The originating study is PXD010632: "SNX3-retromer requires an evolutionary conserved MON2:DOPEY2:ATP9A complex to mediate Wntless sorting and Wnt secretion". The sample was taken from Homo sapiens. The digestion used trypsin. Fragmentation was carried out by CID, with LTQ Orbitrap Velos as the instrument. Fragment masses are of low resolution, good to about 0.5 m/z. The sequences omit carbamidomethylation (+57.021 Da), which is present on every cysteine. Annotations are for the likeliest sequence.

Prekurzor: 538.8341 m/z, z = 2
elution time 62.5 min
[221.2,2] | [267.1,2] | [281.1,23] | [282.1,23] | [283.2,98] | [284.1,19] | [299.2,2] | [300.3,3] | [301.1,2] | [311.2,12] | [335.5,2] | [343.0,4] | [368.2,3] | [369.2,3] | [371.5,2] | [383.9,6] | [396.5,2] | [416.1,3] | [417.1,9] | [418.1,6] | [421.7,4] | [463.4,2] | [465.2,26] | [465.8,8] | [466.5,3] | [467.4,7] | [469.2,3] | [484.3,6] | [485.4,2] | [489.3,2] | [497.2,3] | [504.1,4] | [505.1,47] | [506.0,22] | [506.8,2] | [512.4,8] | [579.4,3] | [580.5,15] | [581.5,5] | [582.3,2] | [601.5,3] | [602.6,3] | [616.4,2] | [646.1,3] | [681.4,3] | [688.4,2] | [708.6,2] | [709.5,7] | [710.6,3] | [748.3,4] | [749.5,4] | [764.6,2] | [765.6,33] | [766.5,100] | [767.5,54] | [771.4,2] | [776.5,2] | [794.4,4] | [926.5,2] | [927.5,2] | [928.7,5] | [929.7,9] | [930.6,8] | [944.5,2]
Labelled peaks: 467.4 [y4], 580.5 [y5 +L], 709.5 [y6 +E], 766.5 [y7 +G], 929.7 [y8 +Y], 465.2 [y8++], 311.2 [b2 +FY], 368.2 [b3 +G], 497.2 [b4 +E], 681.4 [b6 +LA], 794.4 [b7 +L], 926.5 [b8 +K[+4.0251]], 749.5 [y7-NH3], 776.5 [b7-H2O], 283.2 [a2], 469.2 [a4], 581.5 [y5 M+1], 710.6 [y6 M+1], 767.5 [y7 M+1]
Rank 1: FYGELALK[+4.0251]K[+4.0251]
Match confidence: 99%
Alternatives: nothing close
Formula: C52H73[2H]8N11O13
From protein: DNA-dependent protein kinase catalytic subunit (PRKDC, P78527)
Protein's organism: Homo sapiens
Observed mass: 1075.654 Da
Stretches of unproven order: none